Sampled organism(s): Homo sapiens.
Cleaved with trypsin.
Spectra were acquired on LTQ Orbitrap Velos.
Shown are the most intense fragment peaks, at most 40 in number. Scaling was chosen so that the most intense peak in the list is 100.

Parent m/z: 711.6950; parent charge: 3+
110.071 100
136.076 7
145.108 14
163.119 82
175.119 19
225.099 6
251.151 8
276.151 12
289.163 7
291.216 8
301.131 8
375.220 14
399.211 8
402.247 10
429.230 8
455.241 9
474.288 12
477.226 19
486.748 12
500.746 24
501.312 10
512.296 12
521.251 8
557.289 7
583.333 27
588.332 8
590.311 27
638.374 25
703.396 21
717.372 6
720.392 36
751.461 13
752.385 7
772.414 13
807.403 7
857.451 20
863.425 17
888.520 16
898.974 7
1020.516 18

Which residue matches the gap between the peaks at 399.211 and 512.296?
The gap comes to 113.085. The residue that fits is leucine or isoleucine (L/I), residue mass 113.084.

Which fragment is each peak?
y1 +R at 175.119, y3 +HS at 399.211, y4 +L at 512.296, y5 +A at 583.333, y6 +H at 720.392, y7 +H at 857.451, y7²⁺ at 429.230, y8 +Y at 1020.516, b3 +[iTRAQ4plex]-TC[Carbamidomethyl]A at 477.226, b4 +I at 590.311, b5 +L at 703.396, b6 +C[Carbamidomethyl] at 863.425, b7²⁺ +H at 500.746, b8²⁺ +I at 557.289, int(HS) at 225.099, int(HI) at 251.151, int(YH) at 301.131, imm(H) at 110.071, imm(Y) at 136.076

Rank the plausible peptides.
[iTRAQ4plex]-TC[Carbamidomethyl]AILC[Carbamidomethyl]HIYHHALHSR - secure, 99%

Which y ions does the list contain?
y1, y3, y4, y5, y6, y7 and y8.

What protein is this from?
Eukaryotic translation initiation factor 3 subunit C-like protein (EIF3CL, B5ME19), residues 567 to 582 (other genes whose proteins hold it: 1).